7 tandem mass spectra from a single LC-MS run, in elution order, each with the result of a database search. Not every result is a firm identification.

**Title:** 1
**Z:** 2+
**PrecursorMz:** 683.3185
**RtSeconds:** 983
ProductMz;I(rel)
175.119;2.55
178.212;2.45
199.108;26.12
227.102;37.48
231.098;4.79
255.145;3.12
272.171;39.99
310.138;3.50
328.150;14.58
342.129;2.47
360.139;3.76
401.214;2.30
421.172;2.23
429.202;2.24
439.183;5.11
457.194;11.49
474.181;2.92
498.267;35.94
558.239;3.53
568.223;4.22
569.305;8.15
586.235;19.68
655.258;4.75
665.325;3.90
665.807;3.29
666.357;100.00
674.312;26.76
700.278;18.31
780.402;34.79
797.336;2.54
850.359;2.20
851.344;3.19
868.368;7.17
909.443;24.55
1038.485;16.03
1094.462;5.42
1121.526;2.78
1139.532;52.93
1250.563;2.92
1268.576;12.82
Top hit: PETEENPAPEPR
Certainty: near certain, 99%
Other candidates: none close
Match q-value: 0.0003 | Order taken from the database: none
Peak assignments: y6 666.357, y10 1139.532, y2 272.171, b2 227.102, y4 498.267, y7 780.402, prec-H2O++ 674.312, a2 199.108, y8 909.443, b5 586.235, b6 700.278, y9 1038.485, b3 328.150, y11 1268.576, b4 457.194, y5 569.305, b8 868.368, b10 1094.462, b4-H2O 439.183, internal ET 231.098, b5-H2O 568.223, internal ETE 360.139, a5 558.239, b3-H2O 310.138, b8-NH3 851.344, y2-NH3 255.145, y11-H2O 1250.563, internal TEEN 474.181, y10-H2O 1121.526, y1 175.119, b7 797.336, internal ETE-H2O 342.129, y3 401.214, a4 429.202, b8-H2O 850.359

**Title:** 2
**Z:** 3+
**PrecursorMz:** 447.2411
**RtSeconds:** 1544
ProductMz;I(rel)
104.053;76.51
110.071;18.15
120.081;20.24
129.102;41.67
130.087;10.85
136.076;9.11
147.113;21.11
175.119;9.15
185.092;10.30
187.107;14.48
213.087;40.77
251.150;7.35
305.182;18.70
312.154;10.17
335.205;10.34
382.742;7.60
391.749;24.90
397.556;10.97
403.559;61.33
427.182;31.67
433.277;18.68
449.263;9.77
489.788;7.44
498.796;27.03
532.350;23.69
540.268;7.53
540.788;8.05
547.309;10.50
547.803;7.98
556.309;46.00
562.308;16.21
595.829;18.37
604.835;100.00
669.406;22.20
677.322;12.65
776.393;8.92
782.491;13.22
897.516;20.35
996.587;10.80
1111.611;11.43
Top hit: MPDVDLHVKGTK
Certainty: near certain, 99%
Other candidates: none close
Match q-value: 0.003 | Order taken from the database: G10-T11
Peak assignments: y11++ 604.835, immonium M 104.053, y11+++ 403.559, y10++ 556.309, y1-H2O 129.102, internal PD 213.087, internal PDVD 427.182, y9++ 498.796, y7++ 391.749, y5 532.350, y6 669.406, y1 147.113, y8 897.516, y3 305.182, y4 433.277, y11-H2O++ 595.829, immonium H 110.071, y7 782.491, internal PDVDLH 677.322, y10 1111.611, y1-NH3 130.087, y9 996.587, y10-H2O++ 547.309, y6++ 335.205, internal PD-CO 185.092, internal PDV 312.154, y8++ 449.263, y10-H2O++ isotope 547.803, y7-H2O++ 382.742, internal PDVDL 540.268, y9-H2O++ 489.788, internal LH 251.150

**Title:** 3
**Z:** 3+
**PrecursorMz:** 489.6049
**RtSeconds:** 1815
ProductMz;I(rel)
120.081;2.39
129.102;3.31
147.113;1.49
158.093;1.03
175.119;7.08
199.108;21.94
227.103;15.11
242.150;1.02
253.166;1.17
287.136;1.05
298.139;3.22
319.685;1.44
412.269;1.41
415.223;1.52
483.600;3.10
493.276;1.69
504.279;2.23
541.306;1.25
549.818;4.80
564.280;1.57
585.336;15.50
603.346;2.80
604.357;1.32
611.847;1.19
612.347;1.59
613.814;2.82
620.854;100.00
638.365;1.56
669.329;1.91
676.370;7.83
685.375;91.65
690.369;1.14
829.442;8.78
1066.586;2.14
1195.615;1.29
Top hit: PEAALRPEVSLER
Certainty: near certain, 99%
Other candidates: none close
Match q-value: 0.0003 | Order taken from the database: P7-E8, S10-E12
Peak assignments: y11++ 620.854, y12++ 685.375, a2 199.108, y10++ 585.336, b2 227.103, y7 829.442, y12-H2O++ 676.370, y1 175.119, y9++ 549.818, b3 298.139, prec-H2O+++ 483.600, y5 603.346, y4 504.279, y8++ 493.276, y11-H2O++ isotope 612.347, b6 638.365, y7++ 415.223, b6++ 319.685, internal AALR 412.269, y5 isotope 604.357, y9-NH3++ 541.306, y11-H2O++ 611.847, y2-NH3 287.136, y1-NH3 158.093

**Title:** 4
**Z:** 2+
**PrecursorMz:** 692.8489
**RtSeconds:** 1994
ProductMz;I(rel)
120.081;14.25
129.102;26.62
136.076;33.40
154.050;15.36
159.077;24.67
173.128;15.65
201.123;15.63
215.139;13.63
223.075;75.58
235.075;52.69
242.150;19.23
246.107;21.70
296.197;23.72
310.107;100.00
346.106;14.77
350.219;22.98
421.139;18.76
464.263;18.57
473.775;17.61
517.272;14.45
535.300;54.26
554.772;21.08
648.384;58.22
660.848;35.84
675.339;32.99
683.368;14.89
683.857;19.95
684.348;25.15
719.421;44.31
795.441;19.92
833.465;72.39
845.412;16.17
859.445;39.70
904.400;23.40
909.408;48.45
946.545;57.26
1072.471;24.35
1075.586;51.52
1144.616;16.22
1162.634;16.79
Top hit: LVHNALANLESM(+15.99)G
Certainty: near certain, 99%
Other candidates: none close
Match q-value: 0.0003 | Order taken from the database: L1-H3, M12-G13
Peak assignments: y3 310.107, y2 223.075, b8 833.465, b6 648.384, b9 946.545, b5 535.300, internal SM(+15.99) 235.075, b10 1075.586, b7 719.421, prec-CH4SO++ 660.848, y2-CH4SO 159.077, y9-NH3 904.400, b3 350.219, y3-CH4SO 246.107, y4-H2O 421.139, b4 464.263, b9++ 473.775, b11 1162.634, b11-H2O 1144.616

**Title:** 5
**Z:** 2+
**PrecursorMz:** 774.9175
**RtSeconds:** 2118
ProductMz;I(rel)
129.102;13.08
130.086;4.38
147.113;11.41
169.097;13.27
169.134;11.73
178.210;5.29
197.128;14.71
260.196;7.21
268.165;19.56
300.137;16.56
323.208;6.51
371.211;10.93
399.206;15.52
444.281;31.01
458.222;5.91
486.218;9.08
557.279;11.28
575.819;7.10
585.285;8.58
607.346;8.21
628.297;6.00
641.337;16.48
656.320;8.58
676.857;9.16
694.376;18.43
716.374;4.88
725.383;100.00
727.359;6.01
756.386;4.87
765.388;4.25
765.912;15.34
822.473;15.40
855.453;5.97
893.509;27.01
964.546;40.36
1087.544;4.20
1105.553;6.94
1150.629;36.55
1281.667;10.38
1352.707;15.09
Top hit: VPAMWAAKSYPSLK
Certainty: near certain, 99%
Other candidates: none close
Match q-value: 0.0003 | Order taken from the database: P11-S12
Peak assignments: y13++ 725.383, y9 964.546, y10 1150.629, y4 444.281, y8 893.509, b3 268.165, y6 694.376, internal PAM 300.137, y11++ 641.337, b4 399.206, y7 822.473, prec-H2O++ 765.912, y12 1352.707, b2 197.128, internal PA 169.097, y1-H2O 129.102, a2 169.134, y1 147.113, a4 371.211, y11 1281.667, y12++ 676.857, internal PAMW 486.218, b6 656.320, b5 585.285, y5 607.346, y2 260.196, y10++ 575.819, b10 1105.553, b7 727.359, internal PAMWAA 628.297, b8 855.453, y13-H2O++ 716.374, y1-NH3 130.086, b10-H2O 1087.544

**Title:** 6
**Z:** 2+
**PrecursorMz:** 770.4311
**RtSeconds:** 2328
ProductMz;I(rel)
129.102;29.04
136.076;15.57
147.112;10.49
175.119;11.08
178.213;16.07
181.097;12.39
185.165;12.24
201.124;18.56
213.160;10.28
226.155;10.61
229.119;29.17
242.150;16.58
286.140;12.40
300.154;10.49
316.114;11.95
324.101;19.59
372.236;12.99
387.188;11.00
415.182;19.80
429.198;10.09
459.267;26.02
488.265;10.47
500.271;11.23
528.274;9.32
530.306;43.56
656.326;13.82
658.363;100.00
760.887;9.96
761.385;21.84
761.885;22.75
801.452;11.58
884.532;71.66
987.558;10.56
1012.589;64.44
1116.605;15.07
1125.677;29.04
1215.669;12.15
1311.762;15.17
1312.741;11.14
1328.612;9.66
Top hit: VEGELQLIQASS(-18.01)RK
Certainty: likely, 70%
Other candidates: VEGELQLIQAS(-18.01)SRK (long shot, 15%)
Peak assignments (first sequence): y6 658.363, y8 884.532, y9 1012.589, y5 530.306, b2 229.119, y1-H2O 129.102, y10 1125.677, y4 459.267, b4 415.182, a2 201.124, internal LQ 242.150, b6 656.326, y3 372.236, b3 286.140, internal EGE 316.114, a4 387.188, y1 147.112, internal GEL 300.154, internal EGEL 429.198

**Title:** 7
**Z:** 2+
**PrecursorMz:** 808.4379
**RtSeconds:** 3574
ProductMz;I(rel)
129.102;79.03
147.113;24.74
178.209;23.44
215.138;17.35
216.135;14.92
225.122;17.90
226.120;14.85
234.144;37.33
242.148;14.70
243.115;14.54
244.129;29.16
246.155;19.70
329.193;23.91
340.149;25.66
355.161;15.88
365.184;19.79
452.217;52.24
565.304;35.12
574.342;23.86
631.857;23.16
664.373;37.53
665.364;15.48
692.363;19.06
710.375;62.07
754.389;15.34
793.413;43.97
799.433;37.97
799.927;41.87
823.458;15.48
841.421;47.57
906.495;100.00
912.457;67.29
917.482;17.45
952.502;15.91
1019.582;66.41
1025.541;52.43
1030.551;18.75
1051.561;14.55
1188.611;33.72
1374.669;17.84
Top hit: E(-18.01)IEDKILEVLSMSK
Certainty: toss-up, 45%
Other candidates: EIE(-18.01)DKILEVLSMSK (toss-up, 40%)
Peak assignments (first sequence): y8 906.495, y1-H2O 129.102, y9 1019.582, b6 710.375, y4 452.217, y7 793.413, prec-NH3++ 799.927, prec-H2O++ 799.433, y6 664.373, y2 234.144, y5 565.304, internal DK 244.129, y1 147.113, y10++ 574.342, y11++ 631.857, y3 365.184, b6-H2O 692.363, b2 225.122, b8 952.502, b7 823.458, y2-H2O 216.135, b9 1051.561

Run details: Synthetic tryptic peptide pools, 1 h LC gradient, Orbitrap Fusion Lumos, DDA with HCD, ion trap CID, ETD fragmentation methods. Sample details: run type: standard; material: synthetic tryptic peptide pool. MS/MS fragmentation: HCD. These are synthetic peptides, not a digest.